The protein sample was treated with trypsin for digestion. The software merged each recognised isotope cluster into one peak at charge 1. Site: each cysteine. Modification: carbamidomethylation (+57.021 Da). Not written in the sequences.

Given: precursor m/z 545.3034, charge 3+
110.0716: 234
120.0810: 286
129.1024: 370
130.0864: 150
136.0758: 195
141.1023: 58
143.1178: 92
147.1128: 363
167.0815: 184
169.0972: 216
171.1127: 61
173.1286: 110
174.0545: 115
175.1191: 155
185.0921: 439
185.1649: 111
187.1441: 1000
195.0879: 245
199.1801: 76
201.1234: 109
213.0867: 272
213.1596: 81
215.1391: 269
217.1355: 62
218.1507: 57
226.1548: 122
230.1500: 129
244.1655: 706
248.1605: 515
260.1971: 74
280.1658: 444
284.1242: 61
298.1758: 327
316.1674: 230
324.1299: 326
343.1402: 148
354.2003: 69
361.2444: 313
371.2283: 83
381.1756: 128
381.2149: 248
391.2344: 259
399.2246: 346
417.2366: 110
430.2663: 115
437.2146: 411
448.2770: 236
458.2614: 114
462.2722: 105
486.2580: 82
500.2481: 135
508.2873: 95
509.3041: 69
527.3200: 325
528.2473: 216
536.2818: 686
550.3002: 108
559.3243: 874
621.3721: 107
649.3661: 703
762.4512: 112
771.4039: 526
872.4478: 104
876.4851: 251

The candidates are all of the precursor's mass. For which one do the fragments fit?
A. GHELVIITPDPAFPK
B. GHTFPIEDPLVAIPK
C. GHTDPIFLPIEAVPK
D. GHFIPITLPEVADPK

A

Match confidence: confident
Ion assignments: [(187.14, "internal-IT-CO"), (559.32, "y(5)"), (244.17, "y(2)"), (649.37, "b(6)"), (536.28, "b(5)"), (771.40, "y(7)"), (280.17, "y(5)^2+"), (185.09, "internal-PD-CO"), (437.21, "b(4)"), (129.10, "y(1)-H2O"), (147.11, "y(1)"), (324.13, "b(3)"), (120.08, "imm F"), (213.09, "internal-PD"), (215.14, "internal-IT"), (391.23, "y(3)"), (195.09, "b(2)"), (110.07, "imm H"), (316.17, "internal-PAF"), (169.10, "internal-PA"), (528.25, "internal-PDPAF"), (130.09, "y(1)-NH3"), (381.18, "internal-PDPA"), (226.15, "y(2)-H2O"), (762.45, "b(7)"), (185.16, "internal-LV-CO"), (621.37, "a(6)"), (462.27, "y(4)"), (872.45, "y(8)"), (508.29, "a(5)"), (213.16, "internal-LV"), (284.12, "internal-DPA"), (141.10, "internal-PA-CO")]